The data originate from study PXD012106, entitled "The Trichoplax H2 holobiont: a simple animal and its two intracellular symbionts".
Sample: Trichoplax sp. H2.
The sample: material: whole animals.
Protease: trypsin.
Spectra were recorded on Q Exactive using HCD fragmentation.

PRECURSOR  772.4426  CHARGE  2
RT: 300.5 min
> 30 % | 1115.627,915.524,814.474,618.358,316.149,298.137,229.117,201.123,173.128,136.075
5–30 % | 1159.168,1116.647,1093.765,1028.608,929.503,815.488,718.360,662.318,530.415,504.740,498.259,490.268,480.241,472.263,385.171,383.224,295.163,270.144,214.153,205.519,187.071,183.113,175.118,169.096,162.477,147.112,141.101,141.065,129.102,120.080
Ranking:
1. LDSISITPVPLFNK (99%)
Monoisotopic mass: 1542.8657 Da
Mass error: +3.2 ppm
Explained intensity: 53%
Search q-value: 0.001
Protein match: Protein kinase domain-containing protein (TRIADDRAFT_57838, B3S1P7)
Measured neutral mass: 1542.871 Da
Stretches of unproven order: L1-D2, I4-S5, P8-V9, P10-N13
Explained peaks: imm(F) = 120.080, y1-H2O = 129.102, y1 = 147.112, a2 = 201.123, b2 = 229.117, b3-H2O = 298.137, b3 = 316.149, y5 = 618.358, y7 = 814.474, y8 = 915.524, y9 = 1028.608